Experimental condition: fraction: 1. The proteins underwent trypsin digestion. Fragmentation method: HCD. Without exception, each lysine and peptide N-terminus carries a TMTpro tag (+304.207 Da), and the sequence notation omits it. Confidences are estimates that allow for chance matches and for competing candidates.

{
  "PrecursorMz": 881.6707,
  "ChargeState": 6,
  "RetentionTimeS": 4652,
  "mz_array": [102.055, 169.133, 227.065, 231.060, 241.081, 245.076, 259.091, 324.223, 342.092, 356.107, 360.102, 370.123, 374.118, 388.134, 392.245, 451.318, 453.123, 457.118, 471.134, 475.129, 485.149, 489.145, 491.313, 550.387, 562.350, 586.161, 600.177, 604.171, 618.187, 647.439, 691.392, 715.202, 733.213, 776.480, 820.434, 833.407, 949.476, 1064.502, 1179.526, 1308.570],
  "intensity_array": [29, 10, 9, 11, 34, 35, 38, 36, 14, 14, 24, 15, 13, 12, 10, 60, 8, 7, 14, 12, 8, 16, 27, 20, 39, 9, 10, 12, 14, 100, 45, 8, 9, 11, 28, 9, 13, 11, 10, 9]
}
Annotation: y1 +K 451.318; y2 +V 550.387; y3 +P 647.439; y3++ 324.223; y4 +E 776.480; b1 +S 392.245; b2 +V 491.313; b3 +A 562.350; b4 +E 691.392; b5 +E 820.434; b6 +E 949.476; b7 +D 1064.502; b8 +D 1179.526; b9 +E 1308.570; int(ED-H2O) 227.065; int(DD) 231.060; int(EE-H2O) 241.081; int(ED) 245.076; int(EE) 259.091; int(EDD-H2O) 342.092; int(EED-H2O) 356.107; int(EDD) 360.102; int(EEE-H2O) 370.123; int(EED) 374.118; int(EEE) 388.134; int(DEDD) 475.129; int(EEDD) 489.145; imm E 102.055
First choice: SVAEEEDDEEEDEDDEDEDDEEEDDEDDDEEEEEEEPVK
ID confidence: good, 90%
Competing matches: none
Monoisotopic mass: 5283.9807 Da
Cleavages seen: 13 of 38
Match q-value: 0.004
Neutral mass: 5283.981 Da